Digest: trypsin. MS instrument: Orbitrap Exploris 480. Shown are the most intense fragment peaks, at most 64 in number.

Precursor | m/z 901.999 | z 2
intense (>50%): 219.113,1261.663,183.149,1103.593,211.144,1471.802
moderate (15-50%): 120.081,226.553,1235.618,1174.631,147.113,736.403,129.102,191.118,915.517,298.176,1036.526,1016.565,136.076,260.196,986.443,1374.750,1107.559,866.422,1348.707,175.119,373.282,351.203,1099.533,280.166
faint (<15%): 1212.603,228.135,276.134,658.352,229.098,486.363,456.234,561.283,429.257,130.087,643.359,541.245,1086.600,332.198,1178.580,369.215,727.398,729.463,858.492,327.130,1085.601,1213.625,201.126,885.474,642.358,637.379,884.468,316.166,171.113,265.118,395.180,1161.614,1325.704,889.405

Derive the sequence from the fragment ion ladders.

Precursor at m/z 901.999 and 2+, hence neutral mass 1801.983 Da.

The y-ion series, read from the C-terminus, with a start of 19.018 (water plus a proton):
y1 147.113: +128.095 = K
y2 260.196: +113.083 = L/I
y3 373.282: +113.086 = L/I
y4 486.363: +113.081 = L/I
y(n) 858.492: +372.129 = an open gap
y(n) 915.517: +57.025 = G
y(n) 1016.565: +101.048 = T
y(n) 1103.593: +87.028 = S
y(n) 1174.631: +71.038 = A
y(n) 1261.663: +87.032 = S
y(n) 1374.750: +113.087 = L/I
y(n) 1471.802: +97.052 = P
Step from the last y ion to MH+: 331.19 = an open gap

Start at 1.007 (a proton) and follow the b series from the N-terminus:
b2 219.113: +218.106 = a gap (could be A + F, in either order)
b3 332.198: +113.085 = L/I

Putting the steps together: <gap 218.106>LPLSASTG<gap 372.129>LLLK. This is not a full sequence. Read L as L or I.

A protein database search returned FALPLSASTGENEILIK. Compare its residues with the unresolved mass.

- FA: calculated 218.106, observed 218.106
- ENE: calculated 372.128, observed 372.129
The peptide's calculated mass is 1801.983 Da.

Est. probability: 99%
Matched peaks: b2 = 219.113 | y12 = 1261.663 | LP-CO internal = 183.149 | y10 = 1103.593 | LP internal = 211.144 | y14 = 1471.802 | imm F = 120.081 | y11 = 1174.631 | y1 = 147.113 | y14 2+ = 736.403 | y1-H2O = 129.102 | a2 = 191.118 | y8 = 915.517 | PLS internal = 298.176 | y9 = 1016.565 | y2 = 260.196 | y13 = 1374.750 | y3 = 373.282 | PLS-H2O internal = 280.166 | y4 = 486.363 | y1-NH3 = 130.087 | b3 = 332.198 | PLSA internal = 369.215 | y14-H2O 2+ = 727.398 | y7 = 858.492